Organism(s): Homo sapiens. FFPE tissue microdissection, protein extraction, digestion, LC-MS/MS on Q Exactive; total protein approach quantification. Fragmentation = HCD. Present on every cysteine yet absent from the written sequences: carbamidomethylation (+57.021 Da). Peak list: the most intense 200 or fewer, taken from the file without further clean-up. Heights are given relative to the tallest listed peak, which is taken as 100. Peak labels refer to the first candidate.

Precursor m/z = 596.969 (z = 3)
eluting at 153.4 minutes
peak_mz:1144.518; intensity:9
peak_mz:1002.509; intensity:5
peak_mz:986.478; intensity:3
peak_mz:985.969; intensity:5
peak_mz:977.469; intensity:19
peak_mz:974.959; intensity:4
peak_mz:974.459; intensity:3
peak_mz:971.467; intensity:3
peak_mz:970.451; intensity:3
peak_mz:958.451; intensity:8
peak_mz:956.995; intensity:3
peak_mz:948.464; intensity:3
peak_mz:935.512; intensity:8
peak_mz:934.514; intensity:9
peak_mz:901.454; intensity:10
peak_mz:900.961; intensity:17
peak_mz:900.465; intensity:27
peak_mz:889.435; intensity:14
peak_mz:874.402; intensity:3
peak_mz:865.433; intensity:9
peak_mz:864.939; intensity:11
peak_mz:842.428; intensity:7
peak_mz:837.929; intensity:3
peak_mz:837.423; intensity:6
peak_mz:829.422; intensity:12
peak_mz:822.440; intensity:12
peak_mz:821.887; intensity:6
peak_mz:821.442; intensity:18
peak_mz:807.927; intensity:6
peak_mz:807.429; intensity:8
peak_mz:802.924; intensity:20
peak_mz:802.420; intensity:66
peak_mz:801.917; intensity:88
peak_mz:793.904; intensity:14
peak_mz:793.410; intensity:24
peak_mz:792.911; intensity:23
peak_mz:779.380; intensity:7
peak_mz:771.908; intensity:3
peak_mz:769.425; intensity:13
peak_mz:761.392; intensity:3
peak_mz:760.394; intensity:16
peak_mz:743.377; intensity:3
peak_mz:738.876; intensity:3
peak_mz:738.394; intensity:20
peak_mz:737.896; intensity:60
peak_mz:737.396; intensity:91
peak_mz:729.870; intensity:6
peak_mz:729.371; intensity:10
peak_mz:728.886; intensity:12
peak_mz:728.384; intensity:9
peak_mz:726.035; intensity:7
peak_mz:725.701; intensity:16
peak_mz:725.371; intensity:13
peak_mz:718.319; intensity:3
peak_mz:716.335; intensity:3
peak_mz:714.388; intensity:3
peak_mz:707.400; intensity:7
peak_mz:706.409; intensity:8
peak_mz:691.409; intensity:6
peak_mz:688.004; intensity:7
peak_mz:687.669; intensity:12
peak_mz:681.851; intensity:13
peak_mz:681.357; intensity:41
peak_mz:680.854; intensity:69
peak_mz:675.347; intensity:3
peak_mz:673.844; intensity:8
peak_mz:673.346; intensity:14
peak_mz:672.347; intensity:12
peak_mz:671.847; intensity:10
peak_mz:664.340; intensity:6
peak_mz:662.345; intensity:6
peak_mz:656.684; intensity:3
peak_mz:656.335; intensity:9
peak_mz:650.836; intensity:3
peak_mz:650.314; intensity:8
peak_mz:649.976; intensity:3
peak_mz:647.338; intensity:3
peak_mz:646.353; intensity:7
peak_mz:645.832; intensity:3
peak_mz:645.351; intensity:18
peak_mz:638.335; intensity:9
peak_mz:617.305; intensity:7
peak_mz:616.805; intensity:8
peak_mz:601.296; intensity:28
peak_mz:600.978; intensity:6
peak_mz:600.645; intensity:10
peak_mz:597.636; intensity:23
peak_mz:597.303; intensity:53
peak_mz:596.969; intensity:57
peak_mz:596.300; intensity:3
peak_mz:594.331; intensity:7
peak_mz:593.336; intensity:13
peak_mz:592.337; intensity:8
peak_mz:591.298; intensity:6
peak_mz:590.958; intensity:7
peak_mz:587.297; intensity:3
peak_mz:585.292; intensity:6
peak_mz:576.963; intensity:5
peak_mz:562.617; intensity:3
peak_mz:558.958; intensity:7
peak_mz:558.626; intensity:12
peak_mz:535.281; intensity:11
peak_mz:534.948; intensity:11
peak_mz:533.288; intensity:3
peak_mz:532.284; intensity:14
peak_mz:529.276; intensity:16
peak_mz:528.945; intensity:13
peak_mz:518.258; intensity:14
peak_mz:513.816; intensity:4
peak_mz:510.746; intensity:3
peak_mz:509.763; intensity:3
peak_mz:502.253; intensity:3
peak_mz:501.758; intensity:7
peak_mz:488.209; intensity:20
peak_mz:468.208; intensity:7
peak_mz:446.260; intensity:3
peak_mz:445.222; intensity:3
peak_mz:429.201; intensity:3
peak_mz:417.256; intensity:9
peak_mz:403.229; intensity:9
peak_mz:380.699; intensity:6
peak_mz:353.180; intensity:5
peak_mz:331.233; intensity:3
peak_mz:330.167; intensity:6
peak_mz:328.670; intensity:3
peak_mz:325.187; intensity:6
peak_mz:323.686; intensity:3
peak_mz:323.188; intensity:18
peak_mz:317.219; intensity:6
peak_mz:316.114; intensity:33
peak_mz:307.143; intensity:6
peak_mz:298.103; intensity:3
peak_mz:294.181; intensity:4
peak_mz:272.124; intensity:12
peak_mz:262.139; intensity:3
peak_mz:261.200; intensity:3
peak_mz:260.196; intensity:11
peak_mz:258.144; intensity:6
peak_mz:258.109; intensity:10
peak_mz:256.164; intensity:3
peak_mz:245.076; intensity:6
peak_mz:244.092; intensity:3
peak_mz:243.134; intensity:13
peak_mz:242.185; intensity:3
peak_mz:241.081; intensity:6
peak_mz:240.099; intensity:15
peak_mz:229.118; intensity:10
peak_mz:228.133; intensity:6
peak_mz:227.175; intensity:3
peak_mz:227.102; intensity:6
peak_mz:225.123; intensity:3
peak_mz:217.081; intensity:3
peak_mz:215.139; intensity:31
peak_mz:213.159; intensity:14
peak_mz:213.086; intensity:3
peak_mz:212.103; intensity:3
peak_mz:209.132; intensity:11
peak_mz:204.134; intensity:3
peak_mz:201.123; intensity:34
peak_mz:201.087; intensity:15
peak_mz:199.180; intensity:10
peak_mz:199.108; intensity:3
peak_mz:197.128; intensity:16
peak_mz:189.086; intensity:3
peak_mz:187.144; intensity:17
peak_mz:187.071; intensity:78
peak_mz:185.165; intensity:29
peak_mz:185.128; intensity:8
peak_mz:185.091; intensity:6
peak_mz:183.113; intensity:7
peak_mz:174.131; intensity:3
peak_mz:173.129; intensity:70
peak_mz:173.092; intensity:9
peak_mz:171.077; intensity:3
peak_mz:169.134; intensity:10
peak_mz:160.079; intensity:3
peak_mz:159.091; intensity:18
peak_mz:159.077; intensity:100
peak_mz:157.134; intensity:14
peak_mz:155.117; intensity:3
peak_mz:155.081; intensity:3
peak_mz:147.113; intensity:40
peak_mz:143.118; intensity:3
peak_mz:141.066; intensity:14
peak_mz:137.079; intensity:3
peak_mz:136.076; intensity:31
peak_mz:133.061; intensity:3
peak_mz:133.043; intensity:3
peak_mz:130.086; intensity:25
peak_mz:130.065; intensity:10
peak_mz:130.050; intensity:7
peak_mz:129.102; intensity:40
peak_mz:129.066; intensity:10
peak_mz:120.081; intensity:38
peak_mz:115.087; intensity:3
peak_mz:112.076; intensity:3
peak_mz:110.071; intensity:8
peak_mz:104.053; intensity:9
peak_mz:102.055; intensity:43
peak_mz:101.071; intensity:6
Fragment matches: 102.055 immonium E | 104.053 immonium M | 129.102 y1-H2O | 130.086 y1-NH3 | 147.113 y1 | 157.134 int IA-CO | 159.077 a2 | 160.079 a2 13C | 173.092 int AE-CO | 185.128 int IA | 187.071 b2 | 201.087 int AE | 201.123 int DL-CO | 209.132 y3++ | 215.139 int EI-CO | 217.081 int ED-CO | 225.123 int EI-H2O | 229.118 int DL | 243.134 int EI | 245.076 int ED | 298.103 b3-H2O | 316.114 b3 | 323.188 y5++ | 328.670 b6++ | 380.699 y6++ | 417.256 y3 | 429.201 b4 | 445.222 y7++ | 510.746 y8++ | 532.284 y4 | 533.288 y4 13C | 534.948 y13+++ | 535.281 y13+++ 13C | 558.626 y14+++ | 558.958 y14+++ 13C | 596.969 parent+++ | 597.303 parent+++ 13C | 597.636 parent+++ 13C2 | 656.335 b6 | 671.847 y11-H2O++ | 672.347 y11-NH3++ | 680.854 y11++ | 681.357 y11++ 13C | 728.384 y12-H2O++ | 728.886 y12-NH3++ | 737.396 y12++ | 737.896 y12++ 13C | 738.394 y12++ 13C2 | 760.394 y6 | 761.392 y6 13C | 769.425 b7 | 792.911 y13-H2O++ | 793.410 y13-H2O++ 13C | 793.904 y13-H2O++ 13C2 | 801.917 y13++ | 802.420 y13++ 13C | 802.924 y13++ 13C2 | 889.435 y7 | 900.465 b8
Plausible peptides:
#1 DAEIARLMEDLDRNK - 99%
PTMs: none
Chemical formula: C73H125N23O27S
Calculated mass: 1787.8836 Da
Taxon: Homo sapiens
Precursor neutral mass: 1787.885 Da
Residues the ladder does not order: A5-R6, R13-N14